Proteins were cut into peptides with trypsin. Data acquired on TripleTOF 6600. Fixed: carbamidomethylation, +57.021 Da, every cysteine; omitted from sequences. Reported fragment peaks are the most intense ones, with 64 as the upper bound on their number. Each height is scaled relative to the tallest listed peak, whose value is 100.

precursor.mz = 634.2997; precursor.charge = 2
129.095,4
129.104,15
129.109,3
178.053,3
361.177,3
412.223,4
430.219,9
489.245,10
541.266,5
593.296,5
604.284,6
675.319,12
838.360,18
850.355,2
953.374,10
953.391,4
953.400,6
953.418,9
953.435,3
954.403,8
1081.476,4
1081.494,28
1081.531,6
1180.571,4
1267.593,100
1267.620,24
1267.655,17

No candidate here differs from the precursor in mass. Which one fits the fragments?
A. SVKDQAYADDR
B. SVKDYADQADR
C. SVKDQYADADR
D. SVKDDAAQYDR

Answer: B (SVKDYADQADR). Series b and y, matched ions: 6 for A, 11 for B, 7 for C and 6 for D.

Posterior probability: 0.99
Peak identities:
  361.177 y3
  412.223 b4-H2O
  430.219 b4
  489.245 y4
  541.266 y9^2+
  593.296 b5
  604.284 y5
  675.319 y6
  838.360 y7
  953.400 y8
  954.403 y8 13C
  1081.494 y9
  1180.571 y10
  1267.593 precursor